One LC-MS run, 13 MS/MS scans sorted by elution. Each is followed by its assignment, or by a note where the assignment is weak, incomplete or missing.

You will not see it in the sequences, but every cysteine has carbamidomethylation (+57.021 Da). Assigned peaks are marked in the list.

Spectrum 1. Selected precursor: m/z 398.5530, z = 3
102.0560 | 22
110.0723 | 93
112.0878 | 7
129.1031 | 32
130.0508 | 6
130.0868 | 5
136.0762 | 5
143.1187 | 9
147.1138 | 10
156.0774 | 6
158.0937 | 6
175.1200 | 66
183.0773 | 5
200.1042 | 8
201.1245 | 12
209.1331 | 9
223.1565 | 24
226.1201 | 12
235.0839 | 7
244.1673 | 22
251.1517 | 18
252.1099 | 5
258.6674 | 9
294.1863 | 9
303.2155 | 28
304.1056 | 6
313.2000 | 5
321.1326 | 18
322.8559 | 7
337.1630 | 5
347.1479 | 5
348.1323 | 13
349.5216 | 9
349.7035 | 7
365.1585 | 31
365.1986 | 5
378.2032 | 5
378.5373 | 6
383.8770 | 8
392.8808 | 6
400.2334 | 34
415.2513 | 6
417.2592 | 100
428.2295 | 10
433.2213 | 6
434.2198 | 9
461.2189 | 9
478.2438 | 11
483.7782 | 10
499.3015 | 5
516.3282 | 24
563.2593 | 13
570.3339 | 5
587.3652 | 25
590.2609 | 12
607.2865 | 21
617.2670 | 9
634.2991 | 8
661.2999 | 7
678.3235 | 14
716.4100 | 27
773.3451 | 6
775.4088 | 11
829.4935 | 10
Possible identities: no confident match

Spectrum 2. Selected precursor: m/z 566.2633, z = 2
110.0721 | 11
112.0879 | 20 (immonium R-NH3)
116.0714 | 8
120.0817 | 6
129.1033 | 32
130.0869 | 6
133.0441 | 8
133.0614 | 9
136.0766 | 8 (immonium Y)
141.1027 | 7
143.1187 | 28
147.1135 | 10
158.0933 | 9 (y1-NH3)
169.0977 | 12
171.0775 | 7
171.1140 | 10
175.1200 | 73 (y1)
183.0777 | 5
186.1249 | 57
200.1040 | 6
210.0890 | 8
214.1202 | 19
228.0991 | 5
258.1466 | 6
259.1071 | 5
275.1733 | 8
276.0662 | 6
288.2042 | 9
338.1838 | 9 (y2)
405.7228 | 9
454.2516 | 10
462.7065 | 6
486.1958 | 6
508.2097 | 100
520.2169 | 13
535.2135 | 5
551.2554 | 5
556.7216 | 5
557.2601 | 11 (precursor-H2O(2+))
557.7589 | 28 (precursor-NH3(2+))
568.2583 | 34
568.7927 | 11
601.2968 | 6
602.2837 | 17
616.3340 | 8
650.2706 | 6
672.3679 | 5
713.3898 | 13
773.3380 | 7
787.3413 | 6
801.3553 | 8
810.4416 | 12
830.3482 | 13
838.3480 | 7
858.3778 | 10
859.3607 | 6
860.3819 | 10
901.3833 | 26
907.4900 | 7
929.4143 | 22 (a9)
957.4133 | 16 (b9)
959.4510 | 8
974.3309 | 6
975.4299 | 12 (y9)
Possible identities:
#1 RDTYGGSGYR (confidence 70%)

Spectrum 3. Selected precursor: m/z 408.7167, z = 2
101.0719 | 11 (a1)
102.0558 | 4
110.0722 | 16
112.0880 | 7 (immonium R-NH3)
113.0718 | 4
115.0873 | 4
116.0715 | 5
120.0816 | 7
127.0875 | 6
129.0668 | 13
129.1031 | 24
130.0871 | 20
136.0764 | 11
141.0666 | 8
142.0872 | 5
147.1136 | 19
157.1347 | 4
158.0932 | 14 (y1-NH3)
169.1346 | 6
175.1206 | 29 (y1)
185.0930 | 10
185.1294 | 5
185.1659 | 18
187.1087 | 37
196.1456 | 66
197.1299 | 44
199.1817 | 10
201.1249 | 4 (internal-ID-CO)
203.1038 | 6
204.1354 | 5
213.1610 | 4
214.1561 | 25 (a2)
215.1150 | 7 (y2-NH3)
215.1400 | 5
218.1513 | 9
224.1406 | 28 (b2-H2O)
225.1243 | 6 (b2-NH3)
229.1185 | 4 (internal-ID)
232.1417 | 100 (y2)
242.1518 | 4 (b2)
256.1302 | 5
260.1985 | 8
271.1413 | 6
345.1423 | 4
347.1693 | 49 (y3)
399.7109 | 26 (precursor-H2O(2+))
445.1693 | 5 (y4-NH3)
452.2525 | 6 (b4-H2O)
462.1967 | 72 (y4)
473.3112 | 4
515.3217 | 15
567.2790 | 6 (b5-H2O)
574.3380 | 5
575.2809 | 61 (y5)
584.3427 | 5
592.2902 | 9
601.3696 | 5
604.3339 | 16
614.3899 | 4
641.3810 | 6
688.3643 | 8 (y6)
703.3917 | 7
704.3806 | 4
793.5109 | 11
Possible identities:
#1 QLIDDGR (confidence 50%)
#2 QILDDGR (confidence 50%)

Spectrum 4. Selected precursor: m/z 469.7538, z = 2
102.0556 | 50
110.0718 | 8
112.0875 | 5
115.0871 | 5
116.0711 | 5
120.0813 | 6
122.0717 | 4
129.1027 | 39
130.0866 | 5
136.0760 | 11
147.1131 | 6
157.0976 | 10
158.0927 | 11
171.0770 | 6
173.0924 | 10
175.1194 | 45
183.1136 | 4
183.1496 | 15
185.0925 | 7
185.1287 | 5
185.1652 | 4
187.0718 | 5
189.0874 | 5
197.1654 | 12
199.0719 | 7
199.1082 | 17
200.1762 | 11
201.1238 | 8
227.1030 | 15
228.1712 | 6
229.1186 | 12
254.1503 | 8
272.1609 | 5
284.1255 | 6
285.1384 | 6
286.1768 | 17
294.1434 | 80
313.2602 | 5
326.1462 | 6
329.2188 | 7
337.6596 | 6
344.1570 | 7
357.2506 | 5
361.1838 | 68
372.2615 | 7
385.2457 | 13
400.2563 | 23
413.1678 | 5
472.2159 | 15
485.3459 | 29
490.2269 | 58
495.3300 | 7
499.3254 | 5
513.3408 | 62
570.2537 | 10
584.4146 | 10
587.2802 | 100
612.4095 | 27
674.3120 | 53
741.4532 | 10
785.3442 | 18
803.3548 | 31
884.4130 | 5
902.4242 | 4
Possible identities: no peptide assigned

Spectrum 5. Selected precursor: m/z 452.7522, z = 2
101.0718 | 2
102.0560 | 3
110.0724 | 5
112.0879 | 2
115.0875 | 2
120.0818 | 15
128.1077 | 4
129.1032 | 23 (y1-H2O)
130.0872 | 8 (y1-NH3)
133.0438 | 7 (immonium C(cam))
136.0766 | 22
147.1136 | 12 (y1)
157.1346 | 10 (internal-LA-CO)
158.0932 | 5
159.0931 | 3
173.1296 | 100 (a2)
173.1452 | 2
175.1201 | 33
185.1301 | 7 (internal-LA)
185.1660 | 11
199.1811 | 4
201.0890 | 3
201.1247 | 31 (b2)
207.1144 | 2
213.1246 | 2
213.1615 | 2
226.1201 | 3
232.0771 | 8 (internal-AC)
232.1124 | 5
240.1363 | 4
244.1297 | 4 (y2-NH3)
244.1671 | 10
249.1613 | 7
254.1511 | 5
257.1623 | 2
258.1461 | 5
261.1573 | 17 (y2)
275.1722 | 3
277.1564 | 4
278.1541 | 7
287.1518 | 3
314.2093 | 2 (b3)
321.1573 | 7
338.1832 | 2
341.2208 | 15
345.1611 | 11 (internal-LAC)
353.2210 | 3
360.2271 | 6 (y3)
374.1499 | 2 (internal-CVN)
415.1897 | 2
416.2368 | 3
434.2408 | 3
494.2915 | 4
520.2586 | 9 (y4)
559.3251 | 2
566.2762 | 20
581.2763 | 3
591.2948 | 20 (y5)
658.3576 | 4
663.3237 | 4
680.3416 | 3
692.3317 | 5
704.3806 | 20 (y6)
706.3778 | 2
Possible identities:
#1 SLLACVNK (confidence 95%)
Molecular formula: C38H69N11O12S; Monoisotopic mass: 903.4848 Da; Explained intensity: 53%; Bonds covered: 6 of 7; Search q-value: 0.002

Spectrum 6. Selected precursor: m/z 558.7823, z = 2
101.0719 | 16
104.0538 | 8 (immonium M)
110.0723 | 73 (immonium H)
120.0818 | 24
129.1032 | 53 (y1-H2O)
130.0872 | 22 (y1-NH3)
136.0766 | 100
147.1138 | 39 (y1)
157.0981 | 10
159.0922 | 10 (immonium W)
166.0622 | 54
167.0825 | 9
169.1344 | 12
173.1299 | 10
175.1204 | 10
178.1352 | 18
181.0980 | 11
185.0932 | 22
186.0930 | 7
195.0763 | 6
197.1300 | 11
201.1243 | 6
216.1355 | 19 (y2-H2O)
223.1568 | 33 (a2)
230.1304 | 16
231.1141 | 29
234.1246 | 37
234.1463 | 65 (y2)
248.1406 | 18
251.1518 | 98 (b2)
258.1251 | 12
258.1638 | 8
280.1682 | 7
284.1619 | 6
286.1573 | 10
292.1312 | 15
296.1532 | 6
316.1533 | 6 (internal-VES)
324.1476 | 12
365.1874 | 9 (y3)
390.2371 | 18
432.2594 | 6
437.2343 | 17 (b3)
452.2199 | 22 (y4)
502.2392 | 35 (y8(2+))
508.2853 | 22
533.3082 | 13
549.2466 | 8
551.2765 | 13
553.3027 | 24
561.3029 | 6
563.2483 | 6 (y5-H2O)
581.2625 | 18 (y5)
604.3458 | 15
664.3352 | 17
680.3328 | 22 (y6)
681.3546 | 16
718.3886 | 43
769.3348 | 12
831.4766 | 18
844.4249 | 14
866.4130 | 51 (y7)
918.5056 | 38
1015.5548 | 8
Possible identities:
#1 LHWVESMSK (confidence 99%)
Molecular formula: C50H77N13O14S; Monoisotopic mass: 1115.5434 Da; Explained intensity: 43%; Bonds covered: 8 of 8; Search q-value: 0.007
Probably co-isolated: VPSINATVASR (2+), giving 175.12 (y1), 197.13 (b2), 284.16 (b3), 432.26 (y4), 533.31 (y5), 604.35 (y6), 718.39 (y7), 831.48 (y8), 918.51 (y9), 1015.55 (y10)

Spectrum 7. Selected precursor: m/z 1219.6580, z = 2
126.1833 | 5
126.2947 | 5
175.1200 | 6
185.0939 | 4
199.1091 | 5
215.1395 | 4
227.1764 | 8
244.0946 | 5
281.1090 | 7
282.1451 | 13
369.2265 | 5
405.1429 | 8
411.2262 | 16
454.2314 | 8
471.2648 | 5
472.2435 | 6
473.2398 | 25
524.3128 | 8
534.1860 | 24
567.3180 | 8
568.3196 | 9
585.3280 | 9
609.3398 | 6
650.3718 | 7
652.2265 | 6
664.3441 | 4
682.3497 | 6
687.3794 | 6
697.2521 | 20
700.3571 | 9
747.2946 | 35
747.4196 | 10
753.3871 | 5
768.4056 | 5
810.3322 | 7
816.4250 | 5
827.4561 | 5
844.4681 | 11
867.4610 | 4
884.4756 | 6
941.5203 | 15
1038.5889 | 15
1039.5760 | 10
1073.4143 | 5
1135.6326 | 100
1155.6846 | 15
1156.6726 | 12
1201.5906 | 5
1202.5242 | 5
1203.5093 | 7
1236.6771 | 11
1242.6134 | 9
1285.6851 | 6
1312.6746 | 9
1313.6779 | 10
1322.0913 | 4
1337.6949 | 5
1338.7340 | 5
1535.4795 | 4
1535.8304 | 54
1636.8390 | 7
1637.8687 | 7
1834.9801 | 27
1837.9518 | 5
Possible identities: no confident match

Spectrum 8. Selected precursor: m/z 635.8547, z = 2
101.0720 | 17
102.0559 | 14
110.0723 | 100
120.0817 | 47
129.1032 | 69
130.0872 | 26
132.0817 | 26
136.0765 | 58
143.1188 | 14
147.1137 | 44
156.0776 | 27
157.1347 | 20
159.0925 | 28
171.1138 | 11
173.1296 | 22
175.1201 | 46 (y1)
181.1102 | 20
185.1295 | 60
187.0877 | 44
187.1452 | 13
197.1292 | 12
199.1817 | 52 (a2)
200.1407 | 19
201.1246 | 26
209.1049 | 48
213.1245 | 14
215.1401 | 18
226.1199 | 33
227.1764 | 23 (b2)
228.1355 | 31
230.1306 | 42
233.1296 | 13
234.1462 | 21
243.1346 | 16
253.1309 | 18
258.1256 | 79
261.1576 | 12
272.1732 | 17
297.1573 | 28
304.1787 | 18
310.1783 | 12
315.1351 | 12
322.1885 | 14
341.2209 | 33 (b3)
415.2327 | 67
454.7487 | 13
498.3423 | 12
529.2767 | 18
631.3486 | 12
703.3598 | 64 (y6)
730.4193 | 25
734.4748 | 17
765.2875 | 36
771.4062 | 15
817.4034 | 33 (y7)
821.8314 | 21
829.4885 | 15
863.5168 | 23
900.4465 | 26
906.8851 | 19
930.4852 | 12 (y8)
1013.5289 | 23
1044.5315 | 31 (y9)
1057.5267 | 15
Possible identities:
#1 IINLNPGCITR (confidence 90%)
Molecular formula: C54H95N17O16S; Monoisotopic mass: 1269.6863 Da; Explained intensity: 16%; Bonds covered: 5 of 10; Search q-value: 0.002

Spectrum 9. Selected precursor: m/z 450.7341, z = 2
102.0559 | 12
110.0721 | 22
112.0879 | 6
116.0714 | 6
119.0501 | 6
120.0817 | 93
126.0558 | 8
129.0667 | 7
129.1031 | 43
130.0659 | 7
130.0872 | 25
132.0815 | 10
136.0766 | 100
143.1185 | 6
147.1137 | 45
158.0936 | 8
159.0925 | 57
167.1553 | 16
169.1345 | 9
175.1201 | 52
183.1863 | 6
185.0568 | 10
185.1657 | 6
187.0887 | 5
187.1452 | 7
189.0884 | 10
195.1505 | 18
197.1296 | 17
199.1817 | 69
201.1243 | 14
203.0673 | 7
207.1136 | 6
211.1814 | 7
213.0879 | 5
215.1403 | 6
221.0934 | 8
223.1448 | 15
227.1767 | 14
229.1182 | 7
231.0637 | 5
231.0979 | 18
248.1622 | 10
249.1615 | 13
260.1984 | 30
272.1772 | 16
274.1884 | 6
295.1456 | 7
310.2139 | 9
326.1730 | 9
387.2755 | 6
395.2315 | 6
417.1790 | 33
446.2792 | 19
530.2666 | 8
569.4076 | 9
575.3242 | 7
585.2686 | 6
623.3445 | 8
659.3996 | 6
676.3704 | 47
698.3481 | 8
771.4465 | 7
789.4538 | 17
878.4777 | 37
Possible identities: unassigned

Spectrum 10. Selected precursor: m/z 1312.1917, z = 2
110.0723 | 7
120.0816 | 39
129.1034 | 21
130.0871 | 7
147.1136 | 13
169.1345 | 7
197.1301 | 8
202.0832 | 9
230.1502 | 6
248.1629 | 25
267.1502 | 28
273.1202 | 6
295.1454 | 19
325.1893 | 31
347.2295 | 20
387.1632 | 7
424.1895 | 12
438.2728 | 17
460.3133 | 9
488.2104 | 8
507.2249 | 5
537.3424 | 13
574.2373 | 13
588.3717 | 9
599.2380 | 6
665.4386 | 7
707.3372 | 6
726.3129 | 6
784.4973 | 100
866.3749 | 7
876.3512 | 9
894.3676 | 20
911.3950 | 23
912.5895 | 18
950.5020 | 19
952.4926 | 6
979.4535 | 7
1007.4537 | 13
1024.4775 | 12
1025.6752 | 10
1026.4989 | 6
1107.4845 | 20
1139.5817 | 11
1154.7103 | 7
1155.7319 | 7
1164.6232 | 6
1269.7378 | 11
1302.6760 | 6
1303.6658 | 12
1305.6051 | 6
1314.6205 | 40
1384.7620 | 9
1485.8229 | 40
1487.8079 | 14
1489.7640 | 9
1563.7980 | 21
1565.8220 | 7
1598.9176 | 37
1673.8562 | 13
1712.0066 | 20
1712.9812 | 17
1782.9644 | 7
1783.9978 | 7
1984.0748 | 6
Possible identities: none found

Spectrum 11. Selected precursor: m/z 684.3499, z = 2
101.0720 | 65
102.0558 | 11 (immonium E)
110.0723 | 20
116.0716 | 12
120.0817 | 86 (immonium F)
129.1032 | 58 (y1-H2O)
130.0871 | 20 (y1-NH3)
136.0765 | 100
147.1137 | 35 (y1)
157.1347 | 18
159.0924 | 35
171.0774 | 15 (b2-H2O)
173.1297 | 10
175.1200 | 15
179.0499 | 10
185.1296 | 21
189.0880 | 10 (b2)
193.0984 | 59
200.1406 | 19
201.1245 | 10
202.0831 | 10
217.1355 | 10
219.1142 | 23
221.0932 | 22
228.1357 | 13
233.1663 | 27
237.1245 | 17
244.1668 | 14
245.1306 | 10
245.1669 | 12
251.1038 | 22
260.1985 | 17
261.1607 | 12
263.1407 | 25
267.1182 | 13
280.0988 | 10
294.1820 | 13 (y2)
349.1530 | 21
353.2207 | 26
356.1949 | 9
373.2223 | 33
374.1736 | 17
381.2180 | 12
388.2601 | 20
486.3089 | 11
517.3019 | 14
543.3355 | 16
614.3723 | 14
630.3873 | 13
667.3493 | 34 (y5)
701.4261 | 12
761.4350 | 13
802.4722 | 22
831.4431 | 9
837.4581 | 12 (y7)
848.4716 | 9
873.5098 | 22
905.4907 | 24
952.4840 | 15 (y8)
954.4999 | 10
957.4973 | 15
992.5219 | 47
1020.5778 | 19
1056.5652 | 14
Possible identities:
#1 STNLDGLPFEFK (confidence 90%)
Molecular formula: C63H94N14O20; Monoisotopic mass: 1366.6769 Da; Explained intensity: 22%; Bonds covered: 6 of 11; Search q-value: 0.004
Probably co-isolated: GYQFATALEGALK (2+), giving 221.09 (b2), 260.20 (y2), 349.15 (b3), 388.26 (y4), 517.30 (y5), 630.39 (y6), 701.43 (y7), 802.47 (y8), 873.51 (y9), 1020.58 (y10)

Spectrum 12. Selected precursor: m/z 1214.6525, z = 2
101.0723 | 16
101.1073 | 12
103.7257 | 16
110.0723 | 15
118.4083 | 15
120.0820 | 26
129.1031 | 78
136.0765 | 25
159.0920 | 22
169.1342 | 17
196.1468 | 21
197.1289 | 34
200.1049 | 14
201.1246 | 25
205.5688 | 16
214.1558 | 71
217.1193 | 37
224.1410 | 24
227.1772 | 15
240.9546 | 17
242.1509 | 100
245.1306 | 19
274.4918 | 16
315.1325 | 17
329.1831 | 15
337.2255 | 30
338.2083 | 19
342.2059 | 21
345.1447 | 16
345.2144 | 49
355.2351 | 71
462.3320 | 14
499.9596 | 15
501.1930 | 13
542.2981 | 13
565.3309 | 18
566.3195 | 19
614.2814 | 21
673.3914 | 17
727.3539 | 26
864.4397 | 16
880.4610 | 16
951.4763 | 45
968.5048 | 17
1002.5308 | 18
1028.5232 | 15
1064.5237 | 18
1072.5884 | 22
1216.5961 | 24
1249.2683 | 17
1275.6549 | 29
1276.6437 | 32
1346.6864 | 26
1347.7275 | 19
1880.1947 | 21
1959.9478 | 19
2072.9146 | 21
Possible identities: not identified

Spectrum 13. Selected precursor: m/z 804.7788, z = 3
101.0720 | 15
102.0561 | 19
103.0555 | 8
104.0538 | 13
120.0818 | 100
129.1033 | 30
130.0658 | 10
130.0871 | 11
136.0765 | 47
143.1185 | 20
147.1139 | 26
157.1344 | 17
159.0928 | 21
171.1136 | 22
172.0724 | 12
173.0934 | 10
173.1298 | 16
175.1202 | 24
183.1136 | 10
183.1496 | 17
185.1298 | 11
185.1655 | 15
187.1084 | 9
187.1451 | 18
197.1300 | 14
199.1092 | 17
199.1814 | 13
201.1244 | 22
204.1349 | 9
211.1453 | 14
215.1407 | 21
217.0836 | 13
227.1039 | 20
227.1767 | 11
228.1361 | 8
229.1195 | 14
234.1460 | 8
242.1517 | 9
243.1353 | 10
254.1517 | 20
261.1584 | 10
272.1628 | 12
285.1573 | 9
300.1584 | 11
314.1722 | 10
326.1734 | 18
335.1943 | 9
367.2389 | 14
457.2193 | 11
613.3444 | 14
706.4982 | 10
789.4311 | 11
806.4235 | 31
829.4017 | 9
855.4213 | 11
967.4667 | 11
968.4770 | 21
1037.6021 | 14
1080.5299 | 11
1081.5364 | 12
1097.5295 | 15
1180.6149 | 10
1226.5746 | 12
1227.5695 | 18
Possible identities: no reliable match

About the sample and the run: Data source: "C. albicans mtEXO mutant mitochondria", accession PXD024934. Source species: Candida albicans. Experimental condition: material: isolated mitochondria; extract: FASP trypsin digest. Proteolysis: trypsin. Run on LTQ Orbitrap Elite, fragmented with HCD.